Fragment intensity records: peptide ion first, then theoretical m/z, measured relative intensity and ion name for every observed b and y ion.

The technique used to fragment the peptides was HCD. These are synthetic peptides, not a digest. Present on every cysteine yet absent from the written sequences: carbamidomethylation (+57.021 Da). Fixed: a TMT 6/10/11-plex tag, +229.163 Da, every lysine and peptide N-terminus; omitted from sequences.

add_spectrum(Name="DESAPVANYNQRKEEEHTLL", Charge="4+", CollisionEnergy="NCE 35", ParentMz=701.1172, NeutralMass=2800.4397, peakList={132.102: (30, "y1"), 245.186: (110, "y2"), 345.197: (100, "b1"), 474.240: (160, "b2"), 483.293: (10, "y4"), 561.272: (390, "b3"), 632.309: (999, "b4"), 687.697: (30, "b14+++"), 724.053: (10, "y16+++"), 729.362: (10, "b5"), 730.711: (90, "b15+++"), 773.725: (340, "b16+++"), 813.444: (20, "y11++"), 819.412: (180, "b17+++"), 819.757: (200, "y19+++"), 828.430: (60, "b6"), 853.094: (30, "b18+++"), 894.976: (10, "y12++"), 899.467: (40, "b7"), 951.997: (30, "y13++"), 987.516: (60, "y14++"), 1037.050: (10, "y15++")})

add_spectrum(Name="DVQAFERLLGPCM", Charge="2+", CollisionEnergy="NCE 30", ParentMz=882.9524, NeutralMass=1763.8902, peakList={345.197: (999, "b1"), 407.142: (666, "y3"), 444.266: (666, "b2"), 464.163: (999, "y4"), 538.290: (333, "b7++"), 572.324: (666, "b3"), 643.361: (333, "b4"), 651.374: (666, "b9++"), 679.885: (333, "b10++"), 808.427: (666, "b12++"), 846.432: (333, "y7")})

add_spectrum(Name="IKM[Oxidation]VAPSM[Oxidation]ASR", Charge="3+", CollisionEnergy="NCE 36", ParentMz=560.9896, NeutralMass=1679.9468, peakList={175.119: (630, "y1"), 262.151: (87, "y2"), 332.658: (65, "y6++"), 333.188: (130, "y3"), 343.254: (271, "b1"), 350.760: (391, "b2++"), 424.277: (315, "b3++"), 473.812: (456, "b4++"), 480.223: (33, "y4"), 509.330: (999, "b5++"), 557.857: (33, "b6++"), 567.255: (33, "y5"), 601.373: (130, "b7++"), 664.308: (293, "y6"), 669.857: (76, "y10++"), 674.890: (98, "b8++"), 710.409: (87, "b9++"), 735.345: (174, "y7"), 753.925: (43, "b10++"), 834.414: (65, "y8"), 946.616: (22, "b4"), 981.449: (11, "y9"), 1017.653: (65, "b5")})

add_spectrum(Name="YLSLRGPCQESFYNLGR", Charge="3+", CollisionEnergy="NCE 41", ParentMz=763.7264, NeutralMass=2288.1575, peakList={175.119: (999, "y1"), 232.140: (270, "y2"), 345.224: (150, "y3"), 393.234: (649, "b1"), 431.771: (170, "b5++"), 459.267: (310, "y4"), 460.282: (110, "b6++"), 506.318: (599, "b2"), 588.823: (150, "b8++"), 593.350: (749, "b3"), 622.331: (270, "y5"), 652.853: (120, "b9++"), 706.434: (360, "b4"), 717.374: (440, "b10++"), 760.890: (709, "b11++"), 769.399: (160, "y6"), 834.424: (400, "b12++"), 856.431: (569, "y7"), 892.431: (120, "y15++"), 915.956: (130, "b13++"), 948.973: (130, "y16++"), 972.977: (180, "b14++"), 985.474: (130, "y8"), 1058.030: (140, "b16++"), 1113.532: (170, "y9"), 1273.563: (100, "y10"), 1370.616: (120, "y11"), 1427.637: (170, "y12")})